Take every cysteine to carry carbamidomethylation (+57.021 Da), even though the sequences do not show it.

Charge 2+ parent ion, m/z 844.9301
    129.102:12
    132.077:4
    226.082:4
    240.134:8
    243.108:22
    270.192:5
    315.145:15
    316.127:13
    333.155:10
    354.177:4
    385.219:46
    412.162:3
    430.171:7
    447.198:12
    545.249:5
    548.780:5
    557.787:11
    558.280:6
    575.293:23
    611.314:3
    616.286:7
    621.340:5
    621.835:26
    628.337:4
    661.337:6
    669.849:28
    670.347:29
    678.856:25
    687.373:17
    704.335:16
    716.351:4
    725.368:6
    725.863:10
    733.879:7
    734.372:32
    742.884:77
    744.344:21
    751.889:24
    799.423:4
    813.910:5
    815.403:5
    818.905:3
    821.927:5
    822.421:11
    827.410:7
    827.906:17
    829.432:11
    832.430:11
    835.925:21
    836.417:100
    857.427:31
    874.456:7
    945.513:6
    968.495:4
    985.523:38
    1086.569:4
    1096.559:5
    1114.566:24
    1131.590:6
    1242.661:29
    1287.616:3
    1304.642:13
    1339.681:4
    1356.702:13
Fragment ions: 333.155 is y2 +QW | 447.198 is y3 +N | 575.293 is y4 +K | 704.335 is y5 +E | 832.430 is y6 +K | 945.513 is y7 +L | 1304.642 is y10 +CAQ | 270.192 is b2 +RL | 385.219 is b3 +D | 545.249 is b4 +C | 616.286 is b5 +A | 744.344 is b6 +Q | 857.427 is b7 +L | 985.523 is b8 +K | 1114.566 is b9 +E | 557.787 is b9^2 | 1242.661 is b10 +K | 621.835 is b10^2 | 1356.702 is b11 +N | 678.856 is b11^2 | 742.884 is b12^2 +Q | 315.145 is y2-H2O | 316.127 is y2-NH3 | 430.171 is y3-NH3 | 815.403 is y6-NH3 | 1287.616 is y10-NH3 | 968.495 is b8-NH3 | 1096.559 is b9-H2O | 548.780 is b9-H2O^2 | 1339.681 is b11-NH3 | 669.849 is b11-H2O^2 | 670.347 is b11-NH3^2 | 733.879 is b12-H2O^2 | 734.372 is b12-NH3^2 | 716.351 is a6 | 829.432 is a7 | 1086.569 is a9 | 835.925 is p-H2O^2 | 836.417 is p-NH3^2 | 243.108 is int. NQ
Best hit: RLDCAQLKEKNQW
Conf.: 99%
Elemental formula: C72H117N23O22S | Precursor mass error: -0.5 ppm | Matched intensity: 81% | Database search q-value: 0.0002 | Protein: 2',3'-cyclic-nucleotide 3'-phosphodiesterase (CNP, P09543) | Residues: 155-167 | Precursor neutral mass: 1687.846 Da | Residues whose order the peaks leave open: R1-L2

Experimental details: Species sampled: Homo sapiens. The sample: material: prefrontal cortex, sarkosyl-insoluble filament extract; clinical group: FTLD-TDP type C; extract: sarkosyl-insoluble, chymotrypsin digest; fraction: 3. Digest: chymotrypsin. For these measurements the instrument was Q Exactive Plus and fragmentation was done by HCD.